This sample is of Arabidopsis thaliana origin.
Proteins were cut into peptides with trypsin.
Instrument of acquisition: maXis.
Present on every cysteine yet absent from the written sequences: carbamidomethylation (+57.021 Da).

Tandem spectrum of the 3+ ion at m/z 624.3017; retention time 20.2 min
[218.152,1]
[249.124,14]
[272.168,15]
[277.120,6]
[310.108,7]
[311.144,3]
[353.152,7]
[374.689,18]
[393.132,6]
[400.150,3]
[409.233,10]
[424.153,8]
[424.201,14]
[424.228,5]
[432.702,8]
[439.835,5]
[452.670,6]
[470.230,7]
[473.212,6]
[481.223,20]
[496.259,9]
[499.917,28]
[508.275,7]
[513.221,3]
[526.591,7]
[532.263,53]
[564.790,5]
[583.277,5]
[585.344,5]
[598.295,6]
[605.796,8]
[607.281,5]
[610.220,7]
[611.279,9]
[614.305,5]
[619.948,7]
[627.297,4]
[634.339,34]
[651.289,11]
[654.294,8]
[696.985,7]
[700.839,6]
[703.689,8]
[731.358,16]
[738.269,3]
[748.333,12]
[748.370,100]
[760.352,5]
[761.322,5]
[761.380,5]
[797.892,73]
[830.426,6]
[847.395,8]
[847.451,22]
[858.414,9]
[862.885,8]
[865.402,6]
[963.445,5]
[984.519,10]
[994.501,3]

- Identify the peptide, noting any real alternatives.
    FEPPSSNQHVNPQHPR - very high

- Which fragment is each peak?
  748.37: y6, 797.89: y14²⁺, 532.26: y14³⁺, 634.34: y5, 499.92: y13³⁺, 847.45: y7, 374.69: y6²⁺, 731.36: y6-NH3, 272.17: y2, 249.12: a2, 409.23: y3, 984.52: y8, 611.28: int PPSSNQ, 277.12: b2, 830.43: y7-NH3, 700.84: y12²⁺, 424.23: y7²⁺